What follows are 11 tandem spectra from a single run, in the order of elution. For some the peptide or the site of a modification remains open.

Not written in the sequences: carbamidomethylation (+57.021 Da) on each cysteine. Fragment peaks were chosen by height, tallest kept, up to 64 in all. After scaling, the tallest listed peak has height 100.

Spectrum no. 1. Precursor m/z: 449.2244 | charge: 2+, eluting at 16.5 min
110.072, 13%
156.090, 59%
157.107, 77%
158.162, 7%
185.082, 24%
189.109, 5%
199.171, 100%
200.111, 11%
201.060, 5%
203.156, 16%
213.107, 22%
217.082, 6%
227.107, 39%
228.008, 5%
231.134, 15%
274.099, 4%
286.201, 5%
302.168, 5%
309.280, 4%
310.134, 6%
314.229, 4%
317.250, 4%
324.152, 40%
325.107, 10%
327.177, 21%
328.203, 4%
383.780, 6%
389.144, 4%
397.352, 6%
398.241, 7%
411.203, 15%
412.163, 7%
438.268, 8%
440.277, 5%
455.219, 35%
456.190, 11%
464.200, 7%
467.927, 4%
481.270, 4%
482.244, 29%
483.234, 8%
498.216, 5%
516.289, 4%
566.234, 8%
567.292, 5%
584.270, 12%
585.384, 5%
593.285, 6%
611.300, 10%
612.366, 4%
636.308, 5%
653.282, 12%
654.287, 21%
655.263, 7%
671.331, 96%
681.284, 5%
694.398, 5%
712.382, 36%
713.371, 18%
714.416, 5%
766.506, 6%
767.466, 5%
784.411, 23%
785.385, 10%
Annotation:
| m/z | ion |
|---|---|
| 110.07 | imm(H) |
| 566.23 | y6-H2O |
Call: ILSEGANGH
Probability correct: 60%

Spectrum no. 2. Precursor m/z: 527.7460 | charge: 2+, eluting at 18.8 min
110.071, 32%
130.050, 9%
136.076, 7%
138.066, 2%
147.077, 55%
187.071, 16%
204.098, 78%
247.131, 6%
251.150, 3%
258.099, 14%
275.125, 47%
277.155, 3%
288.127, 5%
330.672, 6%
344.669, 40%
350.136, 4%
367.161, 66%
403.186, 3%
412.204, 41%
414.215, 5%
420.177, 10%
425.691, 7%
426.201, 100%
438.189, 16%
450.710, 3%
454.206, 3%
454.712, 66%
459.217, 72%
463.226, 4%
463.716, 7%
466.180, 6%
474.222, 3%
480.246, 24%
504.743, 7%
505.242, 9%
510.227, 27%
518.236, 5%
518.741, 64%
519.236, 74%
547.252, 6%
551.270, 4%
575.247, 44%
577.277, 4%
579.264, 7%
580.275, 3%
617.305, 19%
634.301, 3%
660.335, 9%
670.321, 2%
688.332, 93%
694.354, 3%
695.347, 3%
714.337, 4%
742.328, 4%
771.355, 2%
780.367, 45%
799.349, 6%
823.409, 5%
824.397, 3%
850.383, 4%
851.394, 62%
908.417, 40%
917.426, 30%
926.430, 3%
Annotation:
| m/z | ion |
|---|---|
| 110.07 | imm(H) |
| 130.05 | y1-NH3 |
| 136.08 | imm(Y) |
| 147.08 | y1 |
| 187.07 | y2-NH3 |
| 204.10 | y2 |
| 247.13 | a2 |
| 251.15 | int HL |
| 275.13 | b2 |
| 277.16 | int LY |
| 288.13 | b4(2+) |
| 344.67 | b5(2+) |
| 350.14 | y3-NH3 |
| 367.16 | y3 |
| 414.22 | int YHL |
| 420.18 | b3-H2O |
| 426.20 | b6(2+) |
| 438.19 | b3 |
| 454.71 | b7(2+) |
| 459.22 | y7(2+) |
| 480.25 | y4 |
| 518.74 | prec-H2O(2+) |
| 519.24 | prec-NH3(2+) |
| 547.25 | a4 |
| 551.27 | int HYHL |
| 575.25 | b4 |
| 577.28 | int YHLY |
| 617.31 | y5 |
| 660.34 | a5 |
| 670.32 | b5-H2O |
| 688.33 | b5 |
| 780.37 | y6 |
| 851.39 | b6 |
| 908.42 | b7 |
| 917.43 | y7 |
Call: HHYHLYGQ
Probability correct: 99%
Theoretical neutral mass: 1053.4781 Da | Share of listed intensity explained: 85%

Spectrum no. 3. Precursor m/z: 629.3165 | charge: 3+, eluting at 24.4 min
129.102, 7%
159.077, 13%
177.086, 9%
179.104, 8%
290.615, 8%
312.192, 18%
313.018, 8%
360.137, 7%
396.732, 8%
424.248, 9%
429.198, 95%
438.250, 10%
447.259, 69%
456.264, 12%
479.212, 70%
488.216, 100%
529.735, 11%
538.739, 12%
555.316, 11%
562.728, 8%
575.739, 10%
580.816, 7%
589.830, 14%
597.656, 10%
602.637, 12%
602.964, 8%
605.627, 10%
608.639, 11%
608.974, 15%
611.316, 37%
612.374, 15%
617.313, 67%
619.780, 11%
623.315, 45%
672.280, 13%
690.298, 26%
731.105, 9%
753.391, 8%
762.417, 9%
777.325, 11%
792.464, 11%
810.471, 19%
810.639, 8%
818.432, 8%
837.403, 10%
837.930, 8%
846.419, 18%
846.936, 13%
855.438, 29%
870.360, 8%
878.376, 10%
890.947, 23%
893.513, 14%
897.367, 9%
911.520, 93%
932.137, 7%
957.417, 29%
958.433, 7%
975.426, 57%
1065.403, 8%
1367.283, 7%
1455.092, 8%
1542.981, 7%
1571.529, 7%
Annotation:
| m/z | ion |
|---|---|
| 159.08 | y2-H2O |
| 177.09 | y2 |
| 396.73 | b8-H2O(2+) |
| 447.26 | b9-H2O(2+) |
| 456.26 | b9(2+) |
| 555.32 | b11(2+) |
| 589.83 | b12-H2O(2+) |
| 612.37 | b6 |
| 623.32 | prec-H2O(3+) |
| 672.28 | y7-H2O |
| 690.30 | y7 |
| 753.39 | b15-H2O(2+) |
| 777.33 | y8 |
| 792.46 | b8-H2O |
| 810.47 | b8 |
| 846.42 | b17-H2O(2+) |
| 855.44 | b17(2+) |
| 878.38 | y9 |
| 890.95 | b18(2+) |
| 893.51 | b9-H2O |
| 911.52 | b9 |
| 957.42 | y10-H2O |
| 975.43 | y10 |
Call: KPVTVSPTTPTSPTEGEAS
Probability correct: 90%
Theoretical neutral mass: 1884.9317 Da | Share of listed intensity explained: 44%

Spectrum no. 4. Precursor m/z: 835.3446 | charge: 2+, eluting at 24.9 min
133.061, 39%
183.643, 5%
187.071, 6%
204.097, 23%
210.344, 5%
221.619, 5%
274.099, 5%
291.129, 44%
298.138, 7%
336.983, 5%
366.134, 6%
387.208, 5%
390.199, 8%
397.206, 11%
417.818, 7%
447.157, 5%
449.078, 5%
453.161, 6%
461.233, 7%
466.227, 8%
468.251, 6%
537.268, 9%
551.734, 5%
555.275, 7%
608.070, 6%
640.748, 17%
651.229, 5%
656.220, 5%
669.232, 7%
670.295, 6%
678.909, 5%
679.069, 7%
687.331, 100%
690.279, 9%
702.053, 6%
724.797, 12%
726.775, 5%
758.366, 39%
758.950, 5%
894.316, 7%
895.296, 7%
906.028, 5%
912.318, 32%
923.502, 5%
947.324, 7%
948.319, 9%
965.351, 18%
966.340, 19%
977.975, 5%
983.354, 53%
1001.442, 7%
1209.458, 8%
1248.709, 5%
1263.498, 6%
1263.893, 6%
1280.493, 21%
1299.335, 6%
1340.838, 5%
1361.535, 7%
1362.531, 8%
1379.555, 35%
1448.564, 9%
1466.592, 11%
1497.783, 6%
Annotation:
| m/z | ion |
|---|---|
| 133.06 | y1 |
| 187.07 | y2-NH3 |
| 204.10 | y2 |
| 274.10 | y3-NH3 |
| 291.13 | y3 |
| 298.14 | int EAP |
| 366.13 | b3 |
| 390.20 | y4 |
| 397.21 | int PEAV |
| 453.16 | b4 |
| 461.23 | y5 |
| 555.28 | int PEAVSA |
| 651.23 | b6-H2O |
| 669.23 | b6 |
| 670.30 | y7-NH3 |
| 687.33 | y7 |
| 758.37 | y8 |
| 894.32 | b8-H2O |
| 895.30 | b8-NH3 |
| 912.32 | b8 |
| 965.35 | b9-H2O |
| 966.34 | b9-NH3 |
| 983.35 | b9 |
| 1001.44 | y10 |
| 1209.46 | b11 |
| 1280.49 | b12 |
| 1361.54 | b13-H2O |
| 1362.53 | b13-NH3 |
| 1379.56 | b13 |
| 1448.56 | b14-H2O |
| 1466.59 | b14 |
Call: SDYSSENEAPEAVSAN
Probability correct: 99%
Theoretical neutral mass: 1668.6751 Da | Share of listed intensity explained: 73%

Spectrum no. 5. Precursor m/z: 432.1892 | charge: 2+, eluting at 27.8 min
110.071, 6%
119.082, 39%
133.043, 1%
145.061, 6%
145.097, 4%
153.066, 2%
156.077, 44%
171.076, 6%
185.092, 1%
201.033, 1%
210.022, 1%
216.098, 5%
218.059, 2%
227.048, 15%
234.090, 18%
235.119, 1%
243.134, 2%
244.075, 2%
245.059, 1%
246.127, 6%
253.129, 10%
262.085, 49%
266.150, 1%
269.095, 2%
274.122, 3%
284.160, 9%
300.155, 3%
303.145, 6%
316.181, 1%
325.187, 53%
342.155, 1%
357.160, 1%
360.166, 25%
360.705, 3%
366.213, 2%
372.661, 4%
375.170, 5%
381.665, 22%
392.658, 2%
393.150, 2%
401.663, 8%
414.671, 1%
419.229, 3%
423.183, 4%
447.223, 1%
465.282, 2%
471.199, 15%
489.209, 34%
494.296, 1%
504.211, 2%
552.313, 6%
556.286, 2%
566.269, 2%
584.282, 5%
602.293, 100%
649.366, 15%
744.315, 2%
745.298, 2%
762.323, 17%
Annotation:
| m/z | ion |
|---|---|
| 110.07 | imm(H) |
| 133.04 | imm(C(cam)) |
| 156.08 | y1 |
| 234.09 | a2 |
| 243.13 | int LE |
| 244.08 | b2-H2O |
| 246.13 | int CL-CO |
| 262.09 | b2 |
| 274.12 | int CL |
| 300.16 | int LEG |
| 303.15 | y2 |
| 342.16 | y3-H2O |
| 357.16 | b3-H2O |
| 360.17 | y3 |
| 372.66 | y6-H2O(2+) |
| 375.17 | b3 |
| 381.67 | y6(2+) |
| 423.18 | prec-H2O(2+) |
| 447.22 | int LEGF |
| 471.20 | y4-H2O |
| 489.21 | y4 |
| 504.21 | b4 |
| 584.28 | y5-H2O |
| 602.29 | y5 |
| 744.32 | y6-H2O |
| 762.32 | y6 |
Call: TCLEGFH
Probability correct: 99%
Theoretical neutral mass: 862.3643 Da | Share of listed intensity explained: 64%
Probably co-isolated: SGAPSVLPH/2 at m/z 432.73, with b2 145.06, b3 216.10, y2 253.13, y3 366.21, y4 465.28, y5 552.31, y6 649.37

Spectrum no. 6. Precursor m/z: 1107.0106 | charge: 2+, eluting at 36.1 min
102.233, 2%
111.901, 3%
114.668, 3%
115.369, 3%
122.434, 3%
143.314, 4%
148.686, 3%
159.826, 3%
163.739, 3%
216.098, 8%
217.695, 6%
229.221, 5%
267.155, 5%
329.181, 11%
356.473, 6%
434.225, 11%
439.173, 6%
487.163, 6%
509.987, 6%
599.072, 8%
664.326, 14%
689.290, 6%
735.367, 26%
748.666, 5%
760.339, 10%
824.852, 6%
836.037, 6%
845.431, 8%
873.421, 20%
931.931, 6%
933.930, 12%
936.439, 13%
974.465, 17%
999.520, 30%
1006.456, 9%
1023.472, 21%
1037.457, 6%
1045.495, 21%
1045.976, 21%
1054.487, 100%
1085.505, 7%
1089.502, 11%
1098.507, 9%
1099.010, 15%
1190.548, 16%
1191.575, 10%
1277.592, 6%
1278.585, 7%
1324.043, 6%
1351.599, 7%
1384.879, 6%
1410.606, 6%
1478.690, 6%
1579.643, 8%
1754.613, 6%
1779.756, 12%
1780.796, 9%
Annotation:
| m/z | ion |
|---|---|
| 329.18 | int ITN |
| 434.23 | y4 |
| 664.33 | b7 |
| 735.37 | b8 |
| 936.44 | b10 |
| 1006.46 | b11-NH3 |
| 1023.47 | b11 |
| 1098.51 | prec-NH3(2+) |
| 1099.01 | prec-NH3(2+) M+1 |
| 1190.55 | y11 |
| 1191.58 | b13 |
| 1277.59 | y12 |
| 1278.59 | y12 M+1 |
| 1351.60 | b14 |
Call: GPSPPEVASNSPACNNSITNLS
Probability correct: 90%
Theoretical neutral mass: 2212.0066 Da | Share of listed intensity explained: 29%

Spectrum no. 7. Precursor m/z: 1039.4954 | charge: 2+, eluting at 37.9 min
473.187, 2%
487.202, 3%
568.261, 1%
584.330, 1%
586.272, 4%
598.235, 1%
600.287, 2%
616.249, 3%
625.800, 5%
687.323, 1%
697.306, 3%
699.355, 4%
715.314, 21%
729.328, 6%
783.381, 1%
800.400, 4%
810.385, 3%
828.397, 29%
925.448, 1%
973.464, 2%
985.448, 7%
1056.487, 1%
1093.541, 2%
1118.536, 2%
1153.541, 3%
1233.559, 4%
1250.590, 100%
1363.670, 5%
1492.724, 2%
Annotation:
| m/z | ion |
|---|---|
| 473.19 | b4 |
| 487.20 | int EDEL |
| 568.26 | b5-H2O |
| 586.27 | b5 |
| 625.80 | y11(2+) |
| 687.32 | a6 |
| 697.31 | b6-H2O |
| 715.31 | b6 |
| 800.40 | a7 |
| 810.39 | b7-H2O |
| 828.40 | b7 |
| 925.45 | b8 |
| 973.46 | b17(2+) |
| 985.45 | y8 |
| 1056.49 | y9 |
| 1093.54 | b10 |
| 1153.54 | y10 |
| 1233.56 | y11-NH3 |
| 1250.59 | y11 |
| 1363.67 | y12 |
| 1492.72 | y13 |
Call: VEDELEIPPAPQSQHFQN
Probability correct: 90%
Theoretical neutral mass: 2076.9752 Da | Share of listed intensity explained: 91%

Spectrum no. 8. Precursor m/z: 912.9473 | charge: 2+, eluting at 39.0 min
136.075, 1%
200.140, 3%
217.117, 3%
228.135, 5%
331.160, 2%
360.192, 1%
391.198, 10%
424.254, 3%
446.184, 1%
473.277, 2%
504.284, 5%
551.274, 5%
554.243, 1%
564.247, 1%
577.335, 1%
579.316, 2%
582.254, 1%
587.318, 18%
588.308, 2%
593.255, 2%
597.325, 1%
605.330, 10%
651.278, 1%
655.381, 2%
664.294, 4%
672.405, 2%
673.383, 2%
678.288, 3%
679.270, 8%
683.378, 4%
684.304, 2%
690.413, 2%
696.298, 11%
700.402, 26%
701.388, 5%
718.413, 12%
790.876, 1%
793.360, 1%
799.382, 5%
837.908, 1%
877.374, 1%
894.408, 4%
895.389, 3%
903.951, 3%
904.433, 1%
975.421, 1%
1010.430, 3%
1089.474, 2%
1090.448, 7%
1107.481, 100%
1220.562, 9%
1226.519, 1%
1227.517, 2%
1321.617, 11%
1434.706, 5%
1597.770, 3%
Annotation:
| m/z | ion |
|---|---|
| 136.08 | imm(Y) |
| 200.14 | a2 |
| 228.14 | b2 |
| 391.20 | b3 |
| 504.28 | b4 |
| 554.24 | y10(2+) |
| 577.34 | a5 |
| 587.32 | b5-H2O |
| 588.31 | b5-NH3 |
| 605.33 | b5 |
| 684.30 | y6 |
| 700.40 | b6-H2O |
| 701.39 | b6-NH3 |
| 718.41 | b6 |
| 790.88 | y14-NH3(2+) |
| 799.38 | y14(2+) |
| 837.91 | b15-H2O(2+) |
| 903.95 | prec-H2O(2+) |
| 904.43 | prec-NH3(2+) |
| 1010.43 | y9 |
| 1089.47 | y10-H2O |
| 1090.45 | y10-NH3 |
| 1107.48 | y10 |
| 1220.56 | y11 |
| 1321.62 | y12 |
| 1434.71 | y13 |
| 1597.77 | y14 |
Call: NIYLTLPPNDHVNSNN
Probability correct: 90%
Theoretical neutral mass: 1823.8802 Da | Share of listed intensity explained: 77%

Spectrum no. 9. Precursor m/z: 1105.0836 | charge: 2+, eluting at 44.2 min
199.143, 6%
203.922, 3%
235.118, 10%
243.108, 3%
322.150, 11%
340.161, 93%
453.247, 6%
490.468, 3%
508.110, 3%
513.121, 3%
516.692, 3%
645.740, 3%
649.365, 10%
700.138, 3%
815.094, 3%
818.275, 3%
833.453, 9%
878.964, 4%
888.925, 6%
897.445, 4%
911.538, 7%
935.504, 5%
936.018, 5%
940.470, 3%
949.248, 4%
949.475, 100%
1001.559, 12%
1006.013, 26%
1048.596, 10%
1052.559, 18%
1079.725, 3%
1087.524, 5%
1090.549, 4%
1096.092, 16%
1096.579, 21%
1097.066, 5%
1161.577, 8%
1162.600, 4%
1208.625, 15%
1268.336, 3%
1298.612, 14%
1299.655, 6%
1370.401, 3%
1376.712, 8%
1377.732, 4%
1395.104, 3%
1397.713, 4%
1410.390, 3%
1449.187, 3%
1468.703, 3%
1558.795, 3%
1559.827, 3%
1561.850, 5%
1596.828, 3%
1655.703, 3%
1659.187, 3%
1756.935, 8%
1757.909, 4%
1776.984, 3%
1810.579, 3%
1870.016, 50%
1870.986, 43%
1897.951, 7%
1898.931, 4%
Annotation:
| m/z | ion |
|---|---|
| 199.14 | b2 |
| 235.12 | int PH |
| 243.11 | y2 |
| 322.15 | y3-H2O |
| 340.16 | y3 |
| 453.25 | y4 |
| 649.37 | y6 |
| 833.45 | y8 |
| 878.96 | b17(2+) |
| 911.54 | b9 |
| 935.50 | b18(2+) |
| 940.47 | y18-H2O(2+) |
| 949.48 | y18(2+) |
| 1001.56 | y10 |
| 1006.01 | y19(2+) |
| 1048.60 | b10 |
| 1052.56 | b20(2+) |
| 1096.09 | prec-H2O(2+) |
| 1096.58 | prec-NH3(2+) |
| 1161.58 | y11 |
| 1208.63 | b11 |
| 1298.61 | y12 |
| 1376.71 | b13 |
| 1397.71 | y13 |
| 1756.94 | b17 |
| 1870.02 | b18 |
| 1897.95 | y18 |
Call: VVLPGFQAVHCPAPSPVIPHS
Probability correct: 99%
Theoretical neutral mass: 2208.1514 Da | Share of listed intensity explained: 74%

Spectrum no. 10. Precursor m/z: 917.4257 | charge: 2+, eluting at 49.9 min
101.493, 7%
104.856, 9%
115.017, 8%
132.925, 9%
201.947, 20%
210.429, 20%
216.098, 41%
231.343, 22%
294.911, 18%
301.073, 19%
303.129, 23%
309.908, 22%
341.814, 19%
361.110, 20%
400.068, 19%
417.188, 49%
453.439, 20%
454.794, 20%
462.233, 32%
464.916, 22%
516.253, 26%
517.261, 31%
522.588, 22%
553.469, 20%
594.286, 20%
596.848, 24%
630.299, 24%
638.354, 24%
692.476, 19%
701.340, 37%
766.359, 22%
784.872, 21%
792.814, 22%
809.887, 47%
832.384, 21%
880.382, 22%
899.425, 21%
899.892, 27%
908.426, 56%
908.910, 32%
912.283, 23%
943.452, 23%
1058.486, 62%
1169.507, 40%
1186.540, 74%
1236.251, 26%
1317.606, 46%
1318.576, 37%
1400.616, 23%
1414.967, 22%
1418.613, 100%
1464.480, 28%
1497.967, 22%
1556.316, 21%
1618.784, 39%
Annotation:
| m/z | ion |
|---|---|
| 216.10 | b2 |
| 303.13 | b3 |
| 417.19 | y3 |
| 516.25 | y4 |
| 517.26 | b5 |
| 630.30 | b6-H2O |
| 701.34 | y6 |
| 766.36 | y13(2+) |
| 809.89 | y14(2+) |
| 908.43 | prec-H2O(2+) |
| 908.91 | prec-NH3(2+) |
| 943.45 | y8 |
| 1058.49 | y9 |
| 1169.51 | y10-NH3 |
| 1186.54 | y10 |
| 1317.61 | y11 |
| 1318.58 | b12 |
| 1400.62 | b13-NH3 |
| 1418.61 | y12 |
| 1618.78 | y14 |
Call: SQSLTMQDELNAVFHN
Probability correct: 99%
Theoretical neutral mass: 1832.8363 Da | Share of listed intensity explained: 54%

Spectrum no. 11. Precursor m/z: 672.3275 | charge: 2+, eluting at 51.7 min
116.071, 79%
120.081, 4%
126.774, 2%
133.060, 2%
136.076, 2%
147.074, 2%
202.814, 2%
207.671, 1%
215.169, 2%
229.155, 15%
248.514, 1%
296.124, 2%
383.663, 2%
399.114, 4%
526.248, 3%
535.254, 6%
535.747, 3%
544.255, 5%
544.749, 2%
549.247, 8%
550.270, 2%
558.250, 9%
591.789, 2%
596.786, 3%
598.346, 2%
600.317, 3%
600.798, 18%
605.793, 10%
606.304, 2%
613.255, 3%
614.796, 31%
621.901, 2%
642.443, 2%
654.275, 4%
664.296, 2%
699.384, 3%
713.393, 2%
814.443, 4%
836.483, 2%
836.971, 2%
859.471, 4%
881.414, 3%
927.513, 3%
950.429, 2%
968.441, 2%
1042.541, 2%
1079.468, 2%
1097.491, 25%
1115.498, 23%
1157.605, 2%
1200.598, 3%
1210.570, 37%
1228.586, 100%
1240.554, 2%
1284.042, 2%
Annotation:
| m/z | ion |
|---|---|
| 116.07 | y1 |
| 120.08 | imm(F) |
| 229.16 | y2 |
| 399.11 | b4-H2O |
| 549.25 | b10-H2O(2+) |
| 558.25 | b10(2+) |
| 600.32 | y5 |
| 605.79 | b11-H2O(2+) |
| 613.26 | b6-H2O |
| 614.80 | b11(2+) |
| 713.39 | y6 |
| 814.44 | y7 |
| 881.41 | b8 |
| 927.51 | y8 |
| 950.43 | b9-H2O |
| 968.44 | b9 |
| 1042.54 | y9 |
| 1097.49 | b10-H2O |
| 1115.50 | b10 |
| 1157.61 | y10 |
| 1200.60 | a11 |
| 1210.57 | b11-H2O |
| 1228.59 | b11 |
Call: EGDDLTLHSFLP
Probability correct: 99%
Theoretical neutral mass: 1342.6405 Da | Share of listed intensity explained: 80%

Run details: The sample: run type: standard. Fragmentation type: HCD. The sample consists of synthetic peptides.